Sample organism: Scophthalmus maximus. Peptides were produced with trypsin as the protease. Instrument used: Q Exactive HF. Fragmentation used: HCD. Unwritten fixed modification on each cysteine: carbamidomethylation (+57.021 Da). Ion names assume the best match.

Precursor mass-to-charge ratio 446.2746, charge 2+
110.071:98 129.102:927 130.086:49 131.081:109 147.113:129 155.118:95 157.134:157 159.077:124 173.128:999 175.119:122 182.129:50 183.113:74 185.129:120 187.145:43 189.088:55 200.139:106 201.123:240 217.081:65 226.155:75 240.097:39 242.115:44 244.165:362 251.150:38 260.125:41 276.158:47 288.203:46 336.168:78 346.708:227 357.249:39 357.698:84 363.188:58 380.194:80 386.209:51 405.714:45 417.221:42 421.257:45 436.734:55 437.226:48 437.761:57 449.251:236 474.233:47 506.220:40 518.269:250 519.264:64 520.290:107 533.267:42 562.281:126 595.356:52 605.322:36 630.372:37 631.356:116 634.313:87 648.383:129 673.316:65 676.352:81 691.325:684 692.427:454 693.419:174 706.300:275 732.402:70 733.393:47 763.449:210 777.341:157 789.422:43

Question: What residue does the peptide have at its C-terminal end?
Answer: Lysine, i.e. K.

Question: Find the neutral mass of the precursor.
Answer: Multiplying (m/z − 1.00728) by 2 gives a neutral mass of 890.535 Da.

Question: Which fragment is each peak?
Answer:
mz,ion
147.113,y1 +K
244.165,y2 +P
357.249,y3 +L
595.356,y5 +TH
346.708,y6++ +P
763.449,y7 +A
200.139,b2 +KA
648.383,b6
129.102,y1-H2O
130.086,y1-NH3
226.155,y2-H2O
182.129,b2-H2O
183.113,b2-NH3
518.269,b5-NH3
630.372,b6-H2O
631.356,b6-NH3
437.761,prec-NH3++
336.168,internal PTH
449.251,internal PTHL
110.071,imm. H

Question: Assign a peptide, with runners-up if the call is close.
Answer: KAPTHLPK (confident)